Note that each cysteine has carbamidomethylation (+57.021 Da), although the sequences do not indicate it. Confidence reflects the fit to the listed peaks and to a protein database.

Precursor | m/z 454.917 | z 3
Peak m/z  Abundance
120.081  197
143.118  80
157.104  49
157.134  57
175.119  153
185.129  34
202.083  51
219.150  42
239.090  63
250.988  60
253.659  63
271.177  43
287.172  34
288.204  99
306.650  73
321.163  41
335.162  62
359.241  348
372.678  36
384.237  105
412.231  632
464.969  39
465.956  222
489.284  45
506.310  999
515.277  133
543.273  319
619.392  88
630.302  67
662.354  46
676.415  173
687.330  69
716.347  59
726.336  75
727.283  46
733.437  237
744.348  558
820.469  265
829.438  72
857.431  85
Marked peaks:
175.119 y1 +R
288.204 y2 +I
359.241 y3 +A
506.310 y4 +F
253.659 y4++
619.392 y5 +I
676.415 y6 +G
733.437 y7 +G
820.469 y8 +S
412.231 b4
543.273 b5 +M
630.302 b6 +S
687.330 b7 +G
744.348 b8 +G
372.678 b8++
857.431 b9 +I
271.177 y2-NH3
489.284 y4-NH3
306.650 b6-H2O++
335.162 b7-H2O++
726.336 b8-H2O
384.237 a4
515.277 a5
716.347 a8
829.438 a9
157.134 internal-AI-CO
185.129 internal-AI
202.083 internal-SGG
120.081 imm F
First choice: RSPAMSGGIFAIR
Chance of being right: 99%
Alternatives: none found
Formula: C59H99N19O16S | Species: Homo sapiens | Order not shown by the fragments: R1-A4

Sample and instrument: In terms of species, the sample is from Homo sapiens. The technique used to fragment the peptides was HCD.